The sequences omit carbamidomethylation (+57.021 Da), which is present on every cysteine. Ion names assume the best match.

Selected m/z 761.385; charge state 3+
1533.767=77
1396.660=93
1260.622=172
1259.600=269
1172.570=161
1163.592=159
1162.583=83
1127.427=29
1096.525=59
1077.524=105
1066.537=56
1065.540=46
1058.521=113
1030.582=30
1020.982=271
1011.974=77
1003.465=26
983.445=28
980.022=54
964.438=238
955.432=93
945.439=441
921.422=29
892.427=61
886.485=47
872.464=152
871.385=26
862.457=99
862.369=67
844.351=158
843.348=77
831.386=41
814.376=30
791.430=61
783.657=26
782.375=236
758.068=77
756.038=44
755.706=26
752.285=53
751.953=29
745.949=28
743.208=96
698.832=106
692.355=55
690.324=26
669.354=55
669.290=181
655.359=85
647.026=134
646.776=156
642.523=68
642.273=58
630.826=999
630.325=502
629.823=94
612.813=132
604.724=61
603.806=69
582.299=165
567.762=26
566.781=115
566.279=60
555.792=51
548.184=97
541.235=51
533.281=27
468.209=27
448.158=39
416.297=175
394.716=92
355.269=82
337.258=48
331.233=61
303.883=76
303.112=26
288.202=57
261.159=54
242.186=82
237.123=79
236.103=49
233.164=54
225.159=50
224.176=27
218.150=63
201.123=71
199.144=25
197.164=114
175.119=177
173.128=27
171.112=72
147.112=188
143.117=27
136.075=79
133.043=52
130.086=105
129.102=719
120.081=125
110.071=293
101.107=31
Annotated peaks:
ion	m/z
y1 +R	175.119
y5	541.235
y6 +Q	669.290
y7 +L	782.375
y8 +Y	945.439
y9 +I	1058.521
y10 +N	1172.570
y11 +S	1259.600
y12 +H	1396.660
y12^2	698.832
y15^2 +DTE	871.385
y17^2 +SV	964.438
y18^2 +I	1020.982
y19^2 +L	1077.524
b2 +KL	242.186
b3 +I	355.269
b8	886.485
b10^2 +HS	555.792
b11^2 +N	612.813
b12^2 +I	669.354
y12-NH3^2	690.324
y17-H2O^2	955.432
y18-H2O^2	1011.974
b2-H2O	224.176
b2-NH3	225.159
b3-H2O	337.258
b11-H2O^2	603.806
b15-H2O^2	862.457
a1	101.107
precursor-NH3^3	755.706
imm H	110.071
imm Y	136.075
precursor-NH3^3 13C	756.038
Candidates:
1. KLISVDTEHSNIYLQN(-17.03)GPDR (toss-up, 60%)
2. KLISVDTEHSNIYLQ(-17.03)NGPDR (long shot, 10%)

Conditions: Species: Homo sapiens. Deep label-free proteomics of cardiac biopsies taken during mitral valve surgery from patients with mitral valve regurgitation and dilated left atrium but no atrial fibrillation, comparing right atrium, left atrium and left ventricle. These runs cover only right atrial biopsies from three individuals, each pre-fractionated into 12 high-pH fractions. The sample: material: right atrium biopsy; clinical group: mitral valve regurgitation; fraction: 3. Cleavage enzyme: trypsin. Mass spectrometer: Q Exactive. Fragmentation method: HCD.